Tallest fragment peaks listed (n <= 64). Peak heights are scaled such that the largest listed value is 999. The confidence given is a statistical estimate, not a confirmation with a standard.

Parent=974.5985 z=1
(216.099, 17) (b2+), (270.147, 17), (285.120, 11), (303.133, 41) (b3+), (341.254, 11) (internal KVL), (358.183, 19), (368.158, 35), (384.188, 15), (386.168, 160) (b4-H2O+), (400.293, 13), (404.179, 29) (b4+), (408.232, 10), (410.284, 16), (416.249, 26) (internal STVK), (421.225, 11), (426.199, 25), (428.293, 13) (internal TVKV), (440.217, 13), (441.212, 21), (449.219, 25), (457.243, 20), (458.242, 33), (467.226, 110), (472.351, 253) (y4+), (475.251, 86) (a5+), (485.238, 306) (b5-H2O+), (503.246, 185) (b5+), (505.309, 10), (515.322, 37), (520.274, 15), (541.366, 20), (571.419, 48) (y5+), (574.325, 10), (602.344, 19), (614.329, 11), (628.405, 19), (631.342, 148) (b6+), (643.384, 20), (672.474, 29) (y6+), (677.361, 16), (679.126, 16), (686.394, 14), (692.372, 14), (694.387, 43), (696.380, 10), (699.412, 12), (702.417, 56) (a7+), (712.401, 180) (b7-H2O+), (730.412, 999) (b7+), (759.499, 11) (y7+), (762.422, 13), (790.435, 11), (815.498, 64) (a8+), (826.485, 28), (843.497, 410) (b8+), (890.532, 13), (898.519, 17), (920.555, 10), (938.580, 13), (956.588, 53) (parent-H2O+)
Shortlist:
1. SQSTVKVLI	near certain
Chemical formula: C43H79N11O14 | Intensity explained: 80% | Protein's organism: Homo sapiens | Neutral mass: 973.591 Da | Stretches of unproven order: S1-Q2

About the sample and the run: Organism of origin: Homo sapiens. No protease was added before measurement. Instrument: timsTOF SCP.